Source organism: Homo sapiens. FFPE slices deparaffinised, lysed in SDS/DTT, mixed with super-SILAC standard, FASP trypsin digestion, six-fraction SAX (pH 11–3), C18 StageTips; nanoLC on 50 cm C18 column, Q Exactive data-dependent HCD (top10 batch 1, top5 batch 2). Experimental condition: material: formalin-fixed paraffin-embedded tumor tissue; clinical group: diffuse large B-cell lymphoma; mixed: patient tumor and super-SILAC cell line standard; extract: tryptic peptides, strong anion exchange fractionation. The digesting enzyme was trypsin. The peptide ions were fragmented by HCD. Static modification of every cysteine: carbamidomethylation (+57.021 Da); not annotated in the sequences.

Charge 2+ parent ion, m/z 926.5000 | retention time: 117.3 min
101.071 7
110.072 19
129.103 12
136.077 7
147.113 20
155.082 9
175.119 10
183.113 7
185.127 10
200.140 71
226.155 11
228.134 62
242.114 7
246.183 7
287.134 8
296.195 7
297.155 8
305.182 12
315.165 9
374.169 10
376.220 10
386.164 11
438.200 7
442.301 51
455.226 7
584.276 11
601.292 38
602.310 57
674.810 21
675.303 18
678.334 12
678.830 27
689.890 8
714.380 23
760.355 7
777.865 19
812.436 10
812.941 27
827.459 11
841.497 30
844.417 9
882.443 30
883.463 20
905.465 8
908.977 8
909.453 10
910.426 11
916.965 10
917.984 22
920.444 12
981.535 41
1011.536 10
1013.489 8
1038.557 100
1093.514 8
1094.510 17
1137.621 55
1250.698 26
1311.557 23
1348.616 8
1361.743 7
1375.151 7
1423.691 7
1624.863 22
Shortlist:
* NISSAQIVGPGPKPEASAK isolated at M+1 90%
Modifications: none
Molecular formula: C80H135N23O27
Calculated mass: 1849.9898 Da
Matched intensity: 56%
Bond coverage: 12 of 18
Source protein: IST1 homolog (IST1, P53990)
Location: 291-309
Organism: Homo sapiens
Observed mass: 1850.985 Da (M+1 peak)
Assigned peaks:
101.07 → immonium Q
129.10 → y1-H2O
147.11 → y1
155.08 → int. GP
200.14 → a2
226.16 → int. PK
228.13 → b2
287.13 → int. SAQ
297.16 → b3-H2O
305.18 → y3
315.17 → b3
374.17 → int. SSAQ
376.22 → y4
455.23 → b5-H2O
584.28 → b6-NH3
601.29 → b6
602.31 → y6
689.89 → y14++
714.38 → b7
812.44 → y17++
812.94 → y17++ isotope
827.46 → y8
981.54 → y10
1038.56 → y11
1137.62 → y12
1250.70 → y13
1361.74 → y14-NH3